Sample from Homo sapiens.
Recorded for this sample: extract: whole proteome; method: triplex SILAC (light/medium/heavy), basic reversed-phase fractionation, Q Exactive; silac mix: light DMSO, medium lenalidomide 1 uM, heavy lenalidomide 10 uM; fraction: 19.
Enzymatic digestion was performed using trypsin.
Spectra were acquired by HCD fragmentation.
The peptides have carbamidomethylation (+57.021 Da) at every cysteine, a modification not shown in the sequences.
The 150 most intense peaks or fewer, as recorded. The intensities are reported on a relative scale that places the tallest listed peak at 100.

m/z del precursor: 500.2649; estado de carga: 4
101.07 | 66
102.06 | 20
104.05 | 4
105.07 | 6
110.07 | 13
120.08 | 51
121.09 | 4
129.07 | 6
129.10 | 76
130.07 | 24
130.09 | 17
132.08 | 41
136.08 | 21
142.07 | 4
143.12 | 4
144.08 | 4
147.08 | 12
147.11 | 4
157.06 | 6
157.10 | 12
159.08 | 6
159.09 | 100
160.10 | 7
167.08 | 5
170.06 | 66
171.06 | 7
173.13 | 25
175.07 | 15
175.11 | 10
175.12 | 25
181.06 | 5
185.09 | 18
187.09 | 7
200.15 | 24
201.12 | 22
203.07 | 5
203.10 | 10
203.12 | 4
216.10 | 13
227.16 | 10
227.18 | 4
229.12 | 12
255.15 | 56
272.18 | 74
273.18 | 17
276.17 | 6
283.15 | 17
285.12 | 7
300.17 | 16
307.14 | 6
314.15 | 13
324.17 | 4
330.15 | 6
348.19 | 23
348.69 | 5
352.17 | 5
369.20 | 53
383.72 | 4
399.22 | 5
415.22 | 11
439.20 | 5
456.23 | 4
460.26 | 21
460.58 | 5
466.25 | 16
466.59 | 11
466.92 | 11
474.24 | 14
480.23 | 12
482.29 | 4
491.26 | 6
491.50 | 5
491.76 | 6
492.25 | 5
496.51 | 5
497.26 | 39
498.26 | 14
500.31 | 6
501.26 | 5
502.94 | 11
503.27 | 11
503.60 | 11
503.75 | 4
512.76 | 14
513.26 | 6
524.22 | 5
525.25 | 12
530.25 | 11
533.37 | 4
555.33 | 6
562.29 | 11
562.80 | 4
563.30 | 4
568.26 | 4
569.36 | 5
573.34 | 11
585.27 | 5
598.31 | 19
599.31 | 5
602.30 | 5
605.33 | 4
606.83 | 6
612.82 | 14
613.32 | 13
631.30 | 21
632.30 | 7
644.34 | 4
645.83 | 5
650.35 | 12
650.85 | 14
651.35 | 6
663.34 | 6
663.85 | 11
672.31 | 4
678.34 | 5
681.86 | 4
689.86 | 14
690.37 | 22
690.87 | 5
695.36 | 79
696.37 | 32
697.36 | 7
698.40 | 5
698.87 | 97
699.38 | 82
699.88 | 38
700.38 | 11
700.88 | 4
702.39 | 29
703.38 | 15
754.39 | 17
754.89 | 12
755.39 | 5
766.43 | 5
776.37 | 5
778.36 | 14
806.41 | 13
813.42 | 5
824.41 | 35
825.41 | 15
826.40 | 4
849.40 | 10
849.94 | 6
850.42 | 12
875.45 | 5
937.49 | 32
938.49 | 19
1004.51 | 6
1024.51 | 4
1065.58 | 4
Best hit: WLSSQPSFKLEPTQGHR, probability 99%
Mods: none; Chemical formula: C90H136N26O26; Intensity explained: 60%; Backbone bonds with an ion: 14 of 16; Neutral mass: 1997.030 Da; Order not shown by the fragments: W1-L2, G15-H16
Ions assigned: 175.12 y1, 369.20 y3, 497.26 y4, 598.31 y5, 695.36 y6, 348.19 y6^2, 824.41 y7, 937.49 y8, 1065.58 y9, 606.83 y10^2, 650.35 y11^2, 698.87 y12^2, 466.25 y12^3, 806.41 y14^2, 849.94 y15^2, 300.17 b2, 474.24 b4, 602.30 b5, 352.17 y3-17, 480.23 y4-17, 678.34 y6-17, 689.86 y12-18^2, 690.37 y12-17^2, 754.39 y13-17^2, 456.23 b4-18, 585.27 b5-17, 272.18 a2, 147.08 internal-SS-28, 157.06 internal-SS-18, 157.10 internal-PS-28, 167.08 internal-PS-18, 173.13 internal-LS-28, 175.07 internal-SS, 185.09 internal-PS, 201.12 internal-LS, 216.10 internal-SQ, 276.17 internal-FK, 460.26 internal-PSFK, 573.34 internal-PSFKL, 702.39 internal-PSFKLE, 101.07 Imm-Q, 102.06 Imm-E, 110.07 Imm-H, 120.08 Imm-F, 159.09 Imm-W, 121.09 Imm-F M+1, 160.10 Imm-W M+1, 273.18 a2 M+1, 466.59 y12^3 M+1, 466.92 y12^3 M+2, 650.85 y11^2 M+1, 690.87 y12-17^2 M+1, 696.37 y6 M+1, 699.38 y12^2 M+1, 699.88 y12^2 M+2, 700.38 y12^2 M+3, 754.89 y13-17^2 M+1, 755.39 y13-17^2 M+2, 825.41 y7 M+1, 938.49 y8 M+1